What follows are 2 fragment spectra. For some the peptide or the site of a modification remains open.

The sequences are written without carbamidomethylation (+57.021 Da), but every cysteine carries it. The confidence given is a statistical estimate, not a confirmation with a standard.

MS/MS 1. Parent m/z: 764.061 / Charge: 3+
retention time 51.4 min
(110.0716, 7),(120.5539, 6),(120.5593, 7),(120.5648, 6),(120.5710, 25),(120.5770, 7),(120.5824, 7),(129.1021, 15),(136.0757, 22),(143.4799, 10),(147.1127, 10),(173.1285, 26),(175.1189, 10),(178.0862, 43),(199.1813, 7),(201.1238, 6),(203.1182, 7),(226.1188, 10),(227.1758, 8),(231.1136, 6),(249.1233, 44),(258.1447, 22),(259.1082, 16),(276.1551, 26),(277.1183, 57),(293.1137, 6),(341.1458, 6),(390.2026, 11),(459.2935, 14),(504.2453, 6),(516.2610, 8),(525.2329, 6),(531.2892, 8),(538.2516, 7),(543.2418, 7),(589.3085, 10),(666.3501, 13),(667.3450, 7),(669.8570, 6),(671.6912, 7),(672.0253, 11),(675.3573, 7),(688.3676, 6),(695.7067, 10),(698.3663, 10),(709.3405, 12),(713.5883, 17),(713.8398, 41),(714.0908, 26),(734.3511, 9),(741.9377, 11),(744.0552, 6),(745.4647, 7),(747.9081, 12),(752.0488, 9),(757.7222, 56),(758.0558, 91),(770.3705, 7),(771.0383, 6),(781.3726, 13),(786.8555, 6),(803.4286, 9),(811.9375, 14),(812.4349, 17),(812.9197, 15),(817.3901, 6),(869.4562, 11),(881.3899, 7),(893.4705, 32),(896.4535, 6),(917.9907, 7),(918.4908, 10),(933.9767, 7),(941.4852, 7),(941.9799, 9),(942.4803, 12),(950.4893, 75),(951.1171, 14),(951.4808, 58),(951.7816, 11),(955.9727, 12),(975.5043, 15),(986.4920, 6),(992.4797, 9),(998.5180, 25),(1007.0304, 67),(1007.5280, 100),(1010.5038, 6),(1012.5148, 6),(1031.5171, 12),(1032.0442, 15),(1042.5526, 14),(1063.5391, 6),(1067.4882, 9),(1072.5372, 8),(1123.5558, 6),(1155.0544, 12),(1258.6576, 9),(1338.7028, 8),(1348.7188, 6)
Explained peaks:
mz,ion
147.1127,y1 +K
276.1551,y2 +E
538.2516,y4 +FD
666.3501,y5 +K
781.3726,y6 +D
1031.5171,y8 +HI
516.2610,y8 2+
1338.7028,y11 +PPL
669.8570,y11 2+
747.9081,y12 2+ +R
811.9375,y13 2+ +Q
893.4705,y14 2+ +Y
1007.0304,y16 2+ +LN
671.6912,y16 3+
1042.5526,y17 2+ +A
812.9197,b13 2+
950.4893,b15 2+ +KF
1072.5372,b17 2+ +DE
129.1021,y1-H2O
258.1447,y2-H2O
803.4286,y13-NH3 2+
998.5180,y16-NH3 2+
941.4852,b15-H2O 2+
941.9799,b15-NH3 2+
1063.5391,b17-H2O 2+
758.0558,prec-H2O 3+
110.0716,imm H
136.0757,imm Y
672.0253,y16 3+ 13C
812.4349,y13 2+ 13C
942.4803,b15-NH3 2+ 13C
1007.5280,y16 2+ 13C
Candidate sequences:
* (carb)-YALNYQRPPLHIDKFDEK (prob. 0.80)
* something unlisted (prob. 0.20)

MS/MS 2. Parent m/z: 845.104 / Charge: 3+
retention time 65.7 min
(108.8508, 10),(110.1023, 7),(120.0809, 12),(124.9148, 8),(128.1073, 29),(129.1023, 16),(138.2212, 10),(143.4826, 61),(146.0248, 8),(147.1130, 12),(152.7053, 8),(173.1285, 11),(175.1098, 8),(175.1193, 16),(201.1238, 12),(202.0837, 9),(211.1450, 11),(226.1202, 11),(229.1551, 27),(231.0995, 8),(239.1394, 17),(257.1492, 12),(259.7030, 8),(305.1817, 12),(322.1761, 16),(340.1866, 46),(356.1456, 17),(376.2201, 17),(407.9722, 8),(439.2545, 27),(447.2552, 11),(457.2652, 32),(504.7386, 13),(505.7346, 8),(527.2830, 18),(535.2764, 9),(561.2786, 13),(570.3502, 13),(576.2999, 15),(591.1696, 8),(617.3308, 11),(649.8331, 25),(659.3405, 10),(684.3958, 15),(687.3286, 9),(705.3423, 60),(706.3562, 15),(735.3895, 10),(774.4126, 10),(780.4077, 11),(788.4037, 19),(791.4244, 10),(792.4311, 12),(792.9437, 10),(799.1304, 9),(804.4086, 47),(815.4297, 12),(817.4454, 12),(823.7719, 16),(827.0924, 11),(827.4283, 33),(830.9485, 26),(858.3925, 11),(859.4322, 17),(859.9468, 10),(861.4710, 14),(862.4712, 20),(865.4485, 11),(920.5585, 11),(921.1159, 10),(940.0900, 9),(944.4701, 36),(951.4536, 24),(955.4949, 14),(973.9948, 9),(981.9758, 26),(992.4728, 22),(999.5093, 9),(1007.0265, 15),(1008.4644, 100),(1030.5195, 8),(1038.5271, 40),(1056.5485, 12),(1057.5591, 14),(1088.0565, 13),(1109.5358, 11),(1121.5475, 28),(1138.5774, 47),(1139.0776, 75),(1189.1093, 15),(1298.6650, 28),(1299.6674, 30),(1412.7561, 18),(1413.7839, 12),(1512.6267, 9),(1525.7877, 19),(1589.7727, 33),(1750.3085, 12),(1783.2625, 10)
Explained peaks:
mz,ion
147.1130,y1 +K
305.1817,y3 +GT
376.2201,y4 +A
447.2552,y5 +A
576.2999,y6 +E
705.3423,y7 +E
804.4086,y8 +V
951.4536,y9 +M(ox)
1008.4644,y10 +G
504.7386,y10 2+
1121.5475,y11 +L
561.2786,y11 2+
1589.7727,y15
859.4322,y16 2+ +K
981.9758,y18 2+ +NM
1038.5271,y19 2+ +L
1088.0565,y20 2+ +V
1138.5774,y21 2+ +T
1189.1093,y22 2+ +T
1299.6674,b11
1412.7561,b12 +I
865.4485,b15 2+ +LGM(ox)
687.3286,y7-H2O
944.4701,y10-CH4SO
1057.5591,y11-CH4SO
129.1023,a1
823.7719,prec-CH4SO 3+
356.1456,int(PEE)
1139.0776,y21 2+ 13C
Candidate sequences:
* (carb)-ITTVLNMKPEEILGM(ox)VEEAAGTK (prob. 0.40)
* something unlisted (prob. 0.60)

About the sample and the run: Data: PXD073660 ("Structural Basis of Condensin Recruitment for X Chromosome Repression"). The sample analysed here came from Caenorhabditis elegans. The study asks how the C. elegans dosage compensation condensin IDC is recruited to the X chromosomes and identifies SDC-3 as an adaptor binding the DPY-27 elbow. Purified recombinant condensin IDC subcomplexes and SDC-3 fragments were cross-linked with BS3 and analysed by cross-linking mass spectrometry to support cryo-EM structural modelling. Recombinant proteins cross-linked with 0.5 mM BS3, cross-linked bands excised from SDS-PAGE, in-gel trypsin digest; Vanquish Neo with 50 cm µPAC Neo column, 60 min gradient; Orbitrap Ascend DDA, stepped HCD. Experimental condition: treatment: BS3 cross-linking; dose: 0.5 mM BS3; extract: in-gel trypsin digest of cross-linked bands. Digestion of the proteins employed trypsin. Instrument | Orbitrap Ascend.